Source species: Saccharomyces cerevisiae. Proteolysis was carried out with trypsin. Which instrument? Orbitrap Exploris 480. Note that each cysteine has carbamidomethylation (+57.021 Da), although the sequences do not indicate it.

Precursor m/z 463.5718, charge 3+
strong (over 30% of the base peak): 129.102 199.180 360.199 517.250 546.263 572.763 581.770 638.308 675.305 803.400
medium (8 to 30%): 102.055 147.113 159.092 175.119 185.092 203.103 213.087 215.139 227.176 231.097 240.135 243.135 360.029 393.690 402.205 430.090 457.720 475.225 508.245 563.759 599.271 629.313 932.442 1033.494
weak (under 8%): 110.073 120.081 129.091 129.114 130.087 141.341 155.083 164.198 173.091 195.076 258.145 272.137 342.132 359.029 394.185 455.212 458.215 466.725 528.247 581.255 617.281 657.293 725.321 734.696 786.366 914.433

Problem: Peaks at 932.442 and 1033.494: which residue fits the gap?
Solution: Here the gap is 101.052, a match for threonine (T) with its residue mass of 101.048.

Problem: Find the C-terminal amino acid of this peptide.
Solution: Arginine, written R.

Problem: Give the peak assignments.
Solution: 175.119 y(1); 360.199 y(3); 475.225 y(4); 546.263 y(5); 675.305 y(6); 803.400 y(7); 402.205 y(7)^2; 932.442 y(8); 466.725 y(8)^2; 1033.494 y(9); 517.250 y(9)^2; 581.770 y(10)^2; 638.308 y(11)^2; 227.176 b(2); 272.137 y(2)-NH3; 528.247 y(5)-H2O; 657.293 y(6)-H2O; 786.366 y(7)-NH3; 393.690 y(7)-NH3^2; 914.433 y(8)-H2O; 457.720 y(8)-H2O^2; 458.215 y(8)-NH3^2; 508.245 y(9)-H2O^2; 572.763 y(10)-H2O^2; 199.180 a(2); 203.103 internal ET-CO; 213.087 internal ET-H2O; 215.139 internal LE-CO; 231.097 internal ET; 240.135 internal EK-H2O; 243.135 internal LE; 258.145 internal EK; 102.055 immonium E; 129.114 immonium R

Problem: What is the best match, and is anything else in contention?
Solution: {"LLETEKEADANR": "99%"}

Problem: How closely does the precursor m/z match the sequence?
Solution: That is an error of -0.5 ppm, since the calculated m/z is 463.5721.

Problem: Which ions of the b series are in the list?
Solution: b2.

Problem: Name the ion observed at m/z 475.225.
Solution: For m/z 475.225, the assignment is y(4): the last 4 residues (DANR), charge 1+.

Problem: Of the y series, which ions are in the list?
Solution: y1, y3, y4, y5, y6, y7, y8, y9, y10 and y11.